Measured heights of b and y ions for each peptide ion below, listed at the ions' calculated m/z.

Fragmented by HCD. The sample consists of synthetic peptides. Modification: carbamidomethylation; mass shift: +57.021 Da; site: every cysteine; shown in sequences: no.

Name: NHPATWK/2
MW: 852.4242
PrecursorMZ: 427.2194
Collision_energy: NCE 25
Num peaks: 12
147.113 8 y1
252.109 66 b2
301.668 2 y5(2+)
333.192 6 y2
349.162 1 b3
370.198 27 y6(2+)
420.199 1 b4
434.240 4 y3
505.277 3 y4
521.247 3 b5
602.330 100 y5
707.326 2 b6

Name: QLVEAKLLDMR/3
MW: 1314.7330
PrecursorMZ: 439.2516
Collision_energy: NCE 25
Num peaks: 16
175.119 10 y1
242.150 11 b2
306.159 100 y2
341.218 4 b3
388.228 14 y6(2+)
421.186 33 y3
423.747 47 y7(2+)
448.284 2 b8(2+)
488.268 42 y8(2+)
534.270 44 y4
537.802 57 y9(2+)
594.344 8 y10(2+)
647.354 39 y5
775.449 5 y6
846.487 5 y7
975.529 1 y8

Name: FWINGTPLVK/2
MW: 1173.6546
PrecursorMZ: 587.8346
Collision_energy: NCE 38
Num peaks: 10
147.113 27 y1
246.181 26 y2
334.155 73 b2
359.265 4 y3
456.318 100 y4
557.366 5 y5
614.387 15 y6
728.430 42 y7
841.514 46 y8
1027.594 4 y9

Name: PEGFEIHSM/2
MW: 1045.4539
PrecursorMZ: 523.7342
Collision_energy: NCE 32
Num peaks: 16
150.058 20 y1
227.103 76 b2
237.090 37 y2
284.124 23 b3
374.149 100 y3
405.693 32 b7(2+)
431.193 14 b4
449.209 19 b8(2+)
487.233 22 y4
560.235 38 b5
616.276 14 y5
673.319 41 b6
763.344 10 y6
810.378 8 b7
820.366 68 y7
949.408 51 y8

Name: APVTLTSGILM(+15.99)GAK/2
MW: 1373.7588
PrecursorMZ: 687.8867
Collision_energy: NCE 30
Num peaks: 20
147.113 5 y1
169.097 64 b2
268.166 32 b3
275.171 9 y3
369.213 33 b4
422.207 12 y4
482.297 13 b5
535.291 11 y5
583.345 6 b6
648.375 4 y6
652.368 26 y13(2+)
670.377 4 b7
705.396 22 y7
727.398 1 b8
792.428 47 y8
840.483 3 b9
893.476 100 y9
1006.560 44 y10
1107.608 82 y11
1206.676 23 y12

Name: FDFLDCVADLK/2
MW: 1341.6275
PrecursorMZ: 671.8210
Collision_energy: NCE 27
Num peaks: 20
147.113 8 y1
260.197 20 y2
263.103 59 b2
375.224 13 y3
410.171 47 b3
446.261 15 y4
467.239 2 y8(2+)
523.255 4 b4
540.773 16 y9(2+)
545.329 8 y5
638.282 5 b5
705.360 25 y6
798.313 1 b6
820.387 100 y7
897.381 2 b7
933.471 50 y8
968.418 1 b8
1080.539 41 y9
1083.445 2 b9
1195.566 17 y10

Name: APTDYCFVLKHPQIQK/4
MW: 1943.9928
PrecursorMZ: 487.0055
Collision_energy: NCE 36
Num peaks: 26
147.113 24 y1
169.097 17 b2
270.145 2 b3
275.171 17 y2
307.187 35 y5(2+)
375.716 18 y6(2+)
385.172 11 b4
388.255 23 y3
439.764 12 y7(2+)
466.596 1 y11(3+)
496.306 15 y8(2+)
516.314 12 y4
545.840 12 y9(2+)
548.235 9 b5
613.367 100 y5
619.374 17 y10(2+)
699.390 16 y11(2+)
708.266 6 b6
750.426 34 y6
780.921 12 y12(2+)
838.435 5 y13(2+)
878.521 19 y7
888.959 2 y14(2+)
991.605 14 y8
1090.673 6 y9
1237.742 3 y10

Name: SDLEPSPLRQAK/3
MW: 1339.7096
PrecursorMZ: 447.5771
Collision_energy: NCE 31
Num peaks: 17
147.113 6 y1
203.066 24 b2
218.150 2 y2
316.150 9 b3
346.208 1 y3
356.727 39 y6(2+)
400.243 14 y7(2+)
445.193 2 b4
448.769 100 y8(2+)
502.310 4 y4
513.291 9 y9(2+)
569.833 8 y10(2+)
615.394 3 y5
627.346 4 y11(2+)
712.446 44 y6
799.478 18 y7
896.531 27 y8

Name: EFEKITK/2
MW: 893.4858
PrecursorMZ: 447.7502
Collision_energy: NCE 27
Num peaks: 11
147.113 89 y1
248.160 93 y2
277.118 19 b2
309.695 4 y5(2+)
361.245 52 y3
383.229 56 y6(2+)
489.340 63 y4
618.382 100 y5
647.340 15 b5
748.388 22 b6
765.451 22 y6

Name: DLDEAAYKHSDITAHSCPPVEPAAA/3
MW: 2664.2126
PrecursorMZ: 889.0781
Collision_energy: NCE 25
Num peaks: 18
161.092 16 y2
232.129 4 y3
329.182 92 y4
344.145 2 b3
458.225 8 y5
544.225 2 b5
615.262 4 b6
751.398 6 y8
778.325 2 b7
834.387 4 b15(2+)
957.918 20 b17(2+)
998.461 4 y10
1006.444 6 b18(2+)
1054.971 2 b19(2+)
1104.505 24 b20(2+)
1161.545 6 y22(2+)
1169.026 100 b21(2+)
1253.071 4 b23(2+)

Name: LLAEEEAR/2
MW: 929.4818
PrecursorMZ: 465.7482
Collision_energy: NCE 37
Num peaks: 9
175.119 28 y1
227.175 20 b2
246.156 29 y2
298.213 1 b3
375.199 12 y3
504.241 21 y4
633.284 19 y5
704.321 100 y6
817.405 23 y7

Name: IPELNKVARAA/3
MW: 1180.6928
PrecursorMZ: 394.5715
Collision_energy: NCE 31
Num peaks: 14
211.144 5 b2
308.200 4 y6(2+)
317.193 5 y3
340.187 10 b3
365.222 8 y7(2+)
388.230 43 y4
421.764 14 y8(2+)
486.285 22 y9(2+)
487.299 39 y5
534.812 100 y10(2+)
615.394 15 y6
729.437 23 y7
842.521 24 y8
971.563 7 y9